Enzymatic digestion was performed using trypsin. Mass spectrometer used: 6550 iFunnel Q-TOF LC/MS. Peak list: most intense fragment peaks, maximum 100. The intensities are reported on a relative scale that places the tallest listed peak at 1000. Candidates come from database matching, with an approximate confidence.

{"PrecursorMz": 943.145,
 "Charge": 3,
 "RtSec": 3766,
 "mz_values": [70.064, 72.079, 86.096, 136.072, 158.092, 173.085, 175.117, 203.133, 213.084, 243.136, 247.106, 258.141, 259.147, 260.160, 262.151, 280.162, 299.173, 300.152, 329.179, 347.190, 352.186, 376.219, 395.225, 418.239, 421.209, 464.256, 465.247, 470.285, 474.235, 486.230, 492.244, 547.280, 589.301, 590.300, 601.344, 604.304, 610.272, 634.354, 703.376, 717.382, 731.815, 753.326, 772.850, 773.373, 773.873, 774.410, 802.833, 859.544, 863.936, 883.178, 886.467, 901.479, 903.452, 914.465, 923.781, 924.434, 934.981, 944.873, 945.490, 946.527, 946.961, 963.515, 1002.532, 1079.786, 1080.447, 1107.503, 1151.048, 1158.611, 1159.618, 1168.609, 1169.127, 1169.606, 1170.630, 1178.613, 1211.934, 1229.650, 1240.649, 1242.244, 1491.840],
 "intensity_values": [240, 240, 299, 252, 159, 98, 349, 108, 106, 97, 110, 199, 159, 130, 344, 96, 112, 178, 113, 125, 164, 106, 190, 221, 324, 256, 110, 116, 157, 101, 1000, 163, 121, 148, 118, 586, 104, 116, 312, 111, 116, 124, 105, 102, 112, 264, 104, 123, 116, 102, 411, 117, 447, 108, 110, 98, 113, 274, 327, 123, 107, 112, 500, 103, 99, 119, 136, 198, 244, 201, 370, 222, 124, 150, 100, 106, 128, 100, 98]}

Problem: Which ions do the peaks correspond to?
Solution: [(70.06, "P immonium"), (72.08, "V immonium"), (86.10, "L/I immonium"), (158.09, "y1-NH3"), (175.12, "y1"), (258.14, "b3"), (262.15, "y2"), (299.17, "internal AAGV"), (300.15, "internal VEA"), (329.18, "internal GLGT"), (352.19, "y7^2"), (418.24, "y4"), (421.21, "b4"), (474.24, "b5-H2O"), (492.24, "b5"), (547.28, "y5"), (589.30, "b6"), (604.30, "y6"), (703.38, "y7"), (773.37, "b8"), (774.41, "y8"), (886.47, "b9"), (903.45, "y9"), (914.47, "y20-NH3^2"), (1002.53, "y10"), (1158.61, "y12"), (1159.62, "y25-H2O^2"), (1168.61, "y25^2"), (1229.65, "y13"), (1240.65, "b13")]

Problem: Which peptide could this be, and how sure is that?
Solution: SGLYAPPSLPSGLGTEAAGVVEAVGEGVSR (secure)

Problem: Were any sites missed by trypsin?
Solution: Missed cleavages: none.

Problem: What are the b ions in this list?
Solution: b3, b4, b5, b6, b8, b9 and b13.